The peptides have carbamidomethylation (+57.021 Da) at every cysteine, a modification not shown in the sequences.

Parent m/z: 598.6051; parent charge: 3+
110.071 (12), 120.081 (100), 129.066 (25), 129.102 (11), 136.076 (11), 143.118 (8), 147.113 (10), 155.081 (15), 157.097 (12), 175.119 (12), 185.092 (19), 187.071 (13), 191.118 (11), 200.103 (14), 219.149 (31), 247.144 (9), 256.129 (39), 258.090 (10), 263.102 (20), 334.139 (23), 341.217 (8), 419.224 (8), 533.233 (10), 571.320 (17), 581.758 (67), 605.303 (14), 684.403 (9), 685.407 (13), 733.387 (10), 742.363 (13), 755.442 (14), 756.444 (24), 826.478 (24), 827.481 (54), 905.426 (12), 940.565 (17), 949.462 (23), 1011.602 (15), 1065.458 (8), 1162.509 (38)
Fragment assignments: 147.113 (y1 +K), 419.224 (y5), 605.303 (y6 +W), 742.363 (y7 +H), 905.426 (y8 +Y), 1065.458 (y9 +C), 1162.509 (y10 +P), 581.758 (y10²⁺), 129.066 (b2 +AG), 200.103 (b3 +A), 533.233 (b6 +FDA), 129.102 (y1-H2O), 187.071 (int(DA)), 258.090 (int(PC)), 263.102 (int(FD)), 334.139 (int(AFD)), 110.071 (imm. H), 120.081 (imm. F), 136.076 (imm. Y)
Interpretation: AGAFDAVPCYHWSAGGK
P(correct): 99%
PTMs: only the fixed ones
Molecular formula: C81H112N22O23S
Precursor mass error: -3.2 ppm
Matched intensity: 52%
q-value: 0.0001
Species: Mus musculus
Probably co-isolated: SPAIAALGPIER [z=2] - 175.119 (y1), 185.092 (b2), 256.129 (b3), 571.320 (y5), 684.403 (y6), 755.442 (y7), 826.478 (y8)

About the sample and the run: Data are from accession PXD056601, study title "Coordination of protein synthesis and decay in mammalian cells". The sample originates from Mus musculus. The proteins were cleaved with trypsin. Instrument and fragmentation method: Orbitrap Exploris 480, HCD.